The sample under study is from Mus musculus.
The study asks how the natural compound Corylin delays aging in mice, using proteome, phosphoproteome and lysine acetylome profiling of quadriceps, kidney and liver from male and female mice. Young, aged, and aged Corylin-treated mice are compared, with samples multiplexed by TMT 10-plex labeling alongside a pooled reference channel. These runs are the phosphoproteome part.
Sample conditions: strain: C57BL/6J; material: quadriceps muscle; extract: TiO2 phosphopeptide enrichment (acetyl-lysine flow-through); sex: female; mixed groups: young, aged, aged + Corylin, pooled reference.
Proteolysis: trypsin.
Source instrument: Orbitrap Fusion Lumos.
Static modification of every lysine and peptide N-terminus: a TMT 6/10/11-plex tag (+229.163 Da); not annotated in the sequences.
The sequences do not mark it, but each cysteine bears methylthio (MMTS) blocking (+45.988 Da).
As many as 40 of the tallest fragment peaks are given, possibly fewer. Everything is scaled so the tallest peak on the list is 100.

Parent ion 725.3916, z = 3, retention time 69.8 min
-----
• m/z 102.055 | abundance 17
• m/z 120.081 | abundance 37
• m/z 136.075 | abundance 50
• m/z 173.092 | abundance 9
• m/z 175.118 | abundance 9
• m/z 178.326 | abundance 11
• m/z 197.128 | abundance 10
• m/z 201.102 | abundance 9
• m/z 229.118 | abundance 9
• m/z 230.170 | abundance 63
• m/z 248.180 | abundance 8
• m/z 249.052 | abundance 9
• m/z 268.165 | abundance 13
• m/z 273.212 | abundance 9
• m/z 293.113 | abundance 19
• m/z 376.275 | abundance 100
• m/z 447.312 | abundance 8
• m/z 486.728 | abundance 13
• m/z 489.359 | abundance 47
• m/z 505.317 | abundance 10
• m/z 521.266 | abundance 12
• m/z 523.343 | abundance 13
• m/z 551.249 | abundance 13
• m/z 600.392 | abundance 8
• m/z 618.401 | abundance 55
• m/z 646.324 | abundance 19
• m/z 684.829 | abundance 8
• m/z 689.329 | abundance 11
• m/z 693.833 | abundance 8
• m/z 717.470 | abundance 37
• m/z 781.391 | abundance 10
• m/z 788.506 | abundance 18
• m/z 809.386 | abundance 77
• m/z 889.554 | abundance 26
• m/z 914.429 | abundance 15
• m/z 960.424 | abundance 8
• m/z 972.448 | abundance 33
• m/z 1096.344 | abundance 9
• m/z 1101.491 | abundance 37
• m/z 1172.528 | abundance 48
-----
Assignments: {"102.06": "immonium E", "136.08": "immonium Y", "173.09": "internal TA", "229.12": "internal VE", "230.17": "cleaved tag", "293.11": "internal YE", "376.28": "y1", "489.36": "y2", "600.39": "y3-H2O", "618.40": "y3", "646.32": "b4", "717.47": "y4", "781.39": "a5", "788.51": "y5", "809.39": "b5", "889.55": "y6", "972.45": "b6", "1101.49": "b7", "1172.53": "b8"}
Interpretation: TEEGYYEAITAVELK
ID confidence: 99%
PTMs: only the fixed ones | Molecular formula: C93[13C]8H158N18[15N]2O32 | Monoisotopic mass: 2173.1560 Da | Precursor error: -1.4 ppm | Matched intensity: 74% | Backbone bonds with an ion: 11 of 14 | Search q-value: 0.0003 | Measured neutral mass: 2173.153 Da | Order taken from the database: T1-G4